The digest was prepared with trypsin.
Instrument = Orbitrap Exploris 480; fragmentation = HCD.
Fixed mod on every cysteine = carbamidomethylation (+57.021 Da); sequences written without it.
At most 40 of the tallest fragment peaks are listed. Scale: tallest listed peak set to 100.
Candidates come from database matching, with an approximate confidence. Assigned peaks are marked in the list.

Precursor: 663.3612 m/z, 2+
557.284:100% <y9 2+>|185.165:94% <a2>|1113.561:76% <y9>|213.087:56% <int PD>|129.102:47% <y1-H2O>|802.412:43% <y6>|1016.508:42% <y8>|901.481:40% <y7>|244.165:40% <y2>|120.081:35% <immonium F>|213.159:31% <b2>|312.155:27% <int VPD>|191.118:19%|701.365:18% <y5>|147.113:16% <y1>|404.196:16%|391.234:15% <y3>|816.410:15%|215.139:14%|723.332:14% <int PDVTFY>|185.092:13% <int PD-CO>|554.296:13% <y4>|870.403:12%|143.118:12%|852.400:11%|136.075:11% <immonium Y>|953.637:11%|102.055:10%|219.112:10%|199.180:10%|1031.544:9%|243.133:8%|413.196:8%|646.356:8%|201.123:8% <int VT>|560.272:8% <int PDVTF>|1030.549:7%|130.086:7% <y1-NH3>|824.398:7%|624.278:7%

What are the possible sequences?
IVPDVTFYFPK
Estimated confidence: almost certain, 99%

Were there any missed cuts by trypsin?
No missed cleavages.

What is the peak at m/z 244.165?
That peak, m/z 244.165, is y2: the last 2 residues (PK), charge 1+.

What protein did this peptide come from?
Porin family protein (DWX27_03710, A0A3E4KXZ2, Bacteroides intestinalis), residues 57 to 67.

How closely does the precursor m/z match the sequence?
The error is +0.8 ppm, given a calculated m/z of 663.3606.